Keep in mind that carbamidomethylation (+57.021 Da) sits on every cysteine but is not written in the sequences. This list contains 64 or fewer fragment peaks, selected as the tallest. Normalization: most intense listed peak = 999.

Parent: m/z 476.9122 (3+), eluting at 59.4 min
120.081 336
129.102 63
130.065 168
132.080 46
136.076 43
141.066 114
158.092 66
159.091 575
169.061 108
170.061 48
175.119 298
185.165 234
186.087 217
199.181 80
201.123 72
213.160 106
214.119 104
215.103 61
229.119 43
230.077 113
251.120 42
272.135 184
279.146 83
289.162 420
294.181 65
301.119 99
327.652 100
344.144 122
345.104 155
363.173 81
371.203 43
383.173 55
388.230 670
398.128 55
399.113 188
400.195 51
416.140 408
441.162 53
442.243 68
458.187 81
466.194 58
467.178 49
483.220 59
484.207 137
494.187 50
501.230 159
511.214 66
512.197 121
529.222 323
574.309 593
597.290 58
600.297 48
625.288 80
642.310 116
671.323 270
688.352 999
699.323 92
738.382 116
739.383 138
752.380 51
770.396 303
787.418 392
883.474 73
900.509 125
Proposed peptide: ANDDIIVNWVNR - 99%
Calculated mass: 1427.7157 Da
Matched intensity: 78%
Backbone bonds with an ion: 9 of 11
Observed mass: 1427.715 Da
What each peak is:
| m/z | ion |
|---|---|
| 158.092 | a2 |
| 159.091 | Imm-W |
| 169.061 | b2-NH3 |
| 175.119 | y1 |
| 185.165 | internal-IV-CO |
| 186.087 | b2 |
| 201.123 | internal-DI-CO |
| 213.160 | internal-IV |
| 214.119 | internal-VN |
| 229.119 | internal-DI |
| 230.077 | internal-ND |
| 272.135 | y2-NH3 |
| 279.146 | y4-NH3++ |
| 289.162 | y2 |
| 344.144 | internal-DDI |
| 345.104 | internal-NDD |
| 371.203 | y3-NH3 |
| 388.230 | y3 |
| 398.128 | b4-H2O |
| 399.113 | b4-NH3 |
| 400.195 | internal-VNW |
| 416.140 | b4 |
| 442.243 | y7-NH3++ |
| 458.187 | internal-NDDI |
| 501.230 | a5 |
| 511.214 | b5-H2O |
| 512.197 | b5-NH3 |
| 529.222 | b5 |
| 574.309 | y4 |
| 625.288 | b6-NH3 |
| 642.310 | b6 |
| 671.323 | y5-NH3 |
| 688.352 | y5 |
| 770.396 | y6-NH3 |
| 787.418 | y6 |
| 883.474 | y7-NH3 |
| 900.509 | y7 |

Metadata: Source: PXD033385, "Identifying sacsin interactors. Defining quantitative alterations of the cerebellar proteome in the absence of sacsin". Species in the dataset: Homo sapiens and Mus musculus. Sample conditions: strain: C57BL/6; material: cerebellum; genotype: wild type; extract: whole tissue lysate (8 M urea); method: Orbitrap Exploris 480. The protein sample was treated with trypsin for digestion. Which fragmentation method? HCD.